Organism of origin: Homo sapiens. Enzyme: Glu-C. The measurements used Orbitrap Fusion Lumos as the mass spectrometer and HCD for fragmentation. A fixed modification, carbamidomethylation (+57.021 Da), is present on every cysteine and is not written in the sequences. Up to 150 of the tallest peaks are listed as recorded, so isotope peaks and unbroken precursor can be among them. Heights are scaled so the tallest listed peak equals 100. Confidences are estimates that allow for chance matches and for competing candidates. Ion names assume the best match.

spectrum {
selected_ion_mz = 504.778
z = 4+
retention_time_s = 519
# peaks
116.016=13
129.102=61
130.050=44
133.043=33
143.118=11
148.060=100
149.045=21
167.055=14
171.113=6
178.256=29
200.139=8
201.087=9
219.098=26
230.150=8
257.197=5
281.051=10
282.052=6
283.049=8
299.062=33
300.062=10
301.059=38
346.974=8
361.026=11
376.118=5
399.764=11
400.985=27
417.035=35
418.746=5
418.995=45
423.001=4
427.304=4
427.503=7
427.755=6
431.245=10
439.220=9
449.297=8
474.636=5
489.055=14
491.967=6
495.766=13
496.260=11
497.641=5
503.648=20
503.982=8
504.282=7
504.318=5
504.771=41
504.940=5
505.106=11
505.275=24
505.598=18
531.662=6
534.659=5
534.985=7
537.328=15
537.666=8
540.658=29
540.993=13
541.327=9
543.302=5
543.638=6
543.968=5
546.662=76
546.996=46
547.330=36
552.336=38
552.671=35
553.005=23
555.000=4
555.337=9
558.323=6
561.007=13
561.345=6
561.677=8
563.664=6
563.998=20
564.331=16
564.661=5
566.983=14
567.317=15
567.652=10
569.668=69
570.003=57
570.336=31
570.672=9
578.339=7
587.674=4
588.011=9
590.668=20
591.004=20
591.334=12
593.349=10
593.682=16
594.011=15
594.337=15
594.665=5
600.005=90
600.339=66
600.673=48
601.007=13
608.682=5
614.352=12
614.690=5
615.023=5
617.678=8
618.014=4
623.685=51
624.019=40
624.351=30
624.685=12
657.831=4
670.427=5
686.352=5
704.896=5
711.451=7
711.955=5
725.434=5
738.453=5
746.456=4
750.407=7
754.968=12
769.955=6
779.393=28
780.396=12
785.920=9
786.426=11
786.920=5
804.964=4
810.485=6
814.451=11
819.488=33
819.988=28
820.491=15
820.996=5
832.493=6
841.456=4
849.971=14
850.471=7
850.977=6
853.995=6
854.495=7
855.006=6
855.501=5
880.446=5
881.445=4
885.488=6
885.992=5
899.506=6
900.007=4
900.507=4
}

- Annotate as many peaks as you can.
  130.05 → y1-H2O
133.04 → Imm-C(cam)
143.12 → a2
148.06 → y1
171.11 → b2
201.09 → y2-H2O
219.10 → y2
399.76 → b7++
427.30 → b4
449.30 → b8++
474.64 → b14+++
546.66 → b16+++
547.00 → b16+++ M+1
547.33 → b16+++ M+2
600.01 → b17+++
600.34 → b17+++ M+1
600.67 → b17+++ M+2
601.01 → b17+++ M+3
623.69 → b18+++
624.02 → b18+++ M+1
624.35 → b18+++ M+2
624.69 → b18+++ M+3
670.43 → b6
711.45 → b14++
711.96 → b14++ M+1
746.46 → b15-NH3++
754.97 → b15++
810.49 → b16-H2O++
819.49 → b16++
819.99 → b16++ M+1
820.49 → b16++ M+2
821.00 → b16++ M+3
899.51 → b17++
900.01 → b17++ M+1
900.51 → b17++ M+2

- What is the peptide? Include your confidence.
  VAKKKDKVKKGGPGSECAE
Estimated confidence: high

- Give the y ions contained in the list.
  y1 and y2.

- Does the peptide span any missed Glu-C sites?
  1; cleavage was missed after E16.

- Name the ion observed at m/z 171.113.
  It is b2 at m/z 171.113: the first 2 residues (VA), charge 1+.

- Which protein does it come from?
  Midkine (MDK, P21741), residues 21 to 39.